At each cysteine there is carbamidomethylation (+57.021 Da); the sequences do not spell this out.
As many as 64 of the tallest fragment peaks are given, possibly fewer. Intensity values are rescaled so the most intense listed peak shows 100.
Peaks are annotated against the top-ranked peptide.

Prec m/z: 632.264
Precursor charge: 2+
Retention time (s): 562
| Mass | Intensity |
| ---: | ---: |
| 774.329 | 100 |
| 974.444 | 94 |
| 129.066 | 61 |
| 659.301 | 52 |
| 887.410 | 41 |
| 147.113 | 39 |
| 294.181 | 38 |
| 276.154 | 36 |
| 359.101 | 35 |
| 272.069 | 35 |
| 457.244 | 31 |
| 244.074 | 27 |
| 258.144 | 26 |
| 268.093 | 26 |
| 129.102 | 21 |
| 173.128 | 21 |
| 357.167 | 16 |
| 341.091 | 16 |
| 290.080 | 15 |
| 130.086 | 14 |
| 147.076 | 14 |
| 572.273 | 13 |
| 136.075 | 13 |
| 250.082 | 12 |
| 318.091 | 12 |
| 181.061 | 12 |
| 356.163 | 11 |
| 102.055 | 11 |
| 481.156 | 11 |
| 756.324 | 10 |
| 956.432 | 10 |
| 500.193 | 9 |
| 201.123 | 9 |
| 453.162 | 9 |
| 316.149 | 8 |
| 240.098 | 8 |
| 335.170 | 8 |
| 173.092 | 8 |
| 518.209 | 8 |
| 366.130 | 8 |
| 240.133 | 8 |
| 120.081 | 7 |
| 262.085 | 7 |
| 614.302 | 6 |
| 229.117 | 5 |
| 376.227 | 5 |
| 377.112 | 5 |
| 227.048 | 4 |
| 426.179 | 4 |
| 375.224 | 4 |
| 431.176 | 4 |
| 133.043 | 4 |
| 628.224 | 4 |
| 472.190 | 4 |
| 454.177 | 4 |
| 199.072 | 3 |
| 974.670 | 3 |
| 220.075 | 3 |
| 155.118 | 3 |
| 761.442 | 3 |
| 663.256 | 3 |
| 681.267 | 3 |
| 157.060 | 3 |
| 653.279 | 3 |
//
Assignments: y1 +K = 147.113 | y2 +F = 294.181 | y3 +Y = 457.244 | y4 +D = 572.273 | y5 +S = 659.301 | y6 +D = 774.329 | y7 +L = 887.410 | y8 +S = 974.444 | b2 +EC = 290.080 | b3 +S = 377.112 | y1-H2O = 129.102 | y1-NH3 = 130.086 | y6-H2O = 756.324 | y8-H2O = 956.432 | b2-H2O = 272.069 | b3-H2O = 359.101 | b4-H2O = 472.190 | a1 = 102.055 | a2 = 262.085 | int(SL-CO) = 173.128 | int(SL) = 201.123 | int(LD) = 229.117 | int(SLD) = 316.149 | int(DSD) = 318.091 | int(SDY) = 366.130 | int(LDSD) = 431.176 | int(DSDY) = 481.156 | immonium F = 120.081 | immonium C(cam) = 133.043 | immonium Y = 136.075
Best hit: ECSLDSDYFK
Match confidence: 99%
Other possibilities: nothing close
Mods: only the fixed ones
Molecular formula: C54H78N12O21S
Theoretical neutral mass: 1262.5125 Da
Share of listed intensity explained: 64%
Backbone bonds with an ion: 8 of 9
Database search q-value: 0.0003
Residues the ladder does not order: E1-C2

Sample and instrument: Peptides were generated by digestion with trypsin. Data acquired on Orbitrap Fusion Lumos.